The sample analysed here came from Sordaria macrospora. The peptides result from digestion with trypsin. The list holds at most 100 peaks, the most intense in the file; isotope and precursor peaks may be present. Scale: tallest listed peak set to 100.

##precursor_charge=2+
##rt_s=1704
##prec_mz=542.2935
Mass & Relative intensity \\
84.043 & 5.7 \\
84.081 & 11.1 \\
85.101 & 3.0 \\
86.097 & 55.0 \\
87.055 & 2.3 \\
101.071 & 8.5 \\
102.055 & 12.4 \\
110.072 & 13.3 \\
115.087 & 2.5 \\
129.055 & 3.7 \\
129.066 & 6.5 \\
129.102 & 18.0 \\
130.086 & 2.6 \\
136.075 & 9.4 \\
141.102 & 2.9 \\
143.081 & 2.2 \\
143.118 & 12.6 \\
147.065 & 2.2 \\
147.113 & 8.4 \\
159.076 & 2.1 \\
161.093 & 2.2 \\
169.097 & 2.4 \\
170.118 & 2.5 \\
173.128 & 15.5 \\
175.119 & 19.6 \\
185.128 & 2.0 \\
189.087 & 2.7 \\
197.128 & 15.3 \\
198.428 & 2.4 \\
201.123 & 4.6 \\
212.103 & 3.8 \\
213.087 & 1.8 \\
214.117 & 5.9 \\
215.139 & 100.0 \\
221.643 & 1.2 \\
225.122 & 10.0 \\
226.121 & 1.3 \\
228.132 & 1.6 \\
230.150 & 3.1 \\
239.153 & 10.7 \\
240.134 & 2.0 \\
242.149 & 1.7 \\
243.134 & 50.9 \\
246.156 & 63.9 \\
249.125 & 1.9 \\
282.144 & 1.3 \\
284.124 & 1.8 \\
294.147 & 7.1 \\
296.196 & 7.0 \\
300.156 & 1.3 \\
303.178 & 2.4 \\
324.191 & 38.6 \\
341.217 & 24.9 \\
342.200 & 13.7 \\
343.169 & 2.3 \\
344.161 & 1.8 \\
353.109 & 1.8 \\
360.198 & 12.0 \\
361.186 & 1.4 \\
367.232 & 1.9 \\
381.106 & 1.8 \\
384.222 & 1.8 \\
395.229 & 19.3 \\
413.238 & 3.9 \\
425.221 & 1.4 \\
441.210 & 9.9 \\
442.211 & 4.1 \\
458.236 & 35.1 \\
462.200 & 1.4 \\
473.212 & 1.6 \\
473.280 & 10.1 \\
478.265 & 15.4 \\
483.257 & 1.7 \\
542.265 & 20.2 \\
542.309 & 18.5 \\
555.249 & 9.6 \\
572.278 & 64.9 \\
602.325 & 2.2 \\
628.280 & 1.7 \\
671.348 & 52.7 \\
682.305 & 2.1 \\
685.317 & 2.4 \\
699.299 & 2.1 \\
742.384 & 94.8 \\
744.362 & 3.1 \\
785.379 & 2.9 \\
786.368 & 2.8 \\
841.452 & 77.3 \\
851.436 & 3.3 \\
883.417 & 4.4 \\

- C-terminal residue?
  Arginine [R].

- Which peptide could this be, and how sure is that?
  1) EIVAVNPDAR 99%

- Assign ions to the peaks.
  175.119 y1; 246.156 y2; 361.186 y3; 458.236 y4; 572.278 y5; 671.348 y6; 742.384 y7; 841.452 y8; 243.134 b2; 342.200 b3; 413.238 b4; 343.169 y3-H2O; 441.210 y4-NH3; 555.249 y5-NH3; 225.122 b2-H2O; 324.191 b3-H2O; 395.229 b4-H2O; 102.055 a1; 215.139 a2; 212.103 internal-NP; 213.087 internal-PD; 214.117 internal-VN; 284.124 internal-PDA; 384.222 internal-VAVN; 86.097 immonium L/I; 87.055 immonium N; 442.211 y4-NH3 13C

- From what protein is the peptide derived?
  Alpha-mannosidase (SMACR_00353, A0A8S8ZHH8), residues 201 to 210.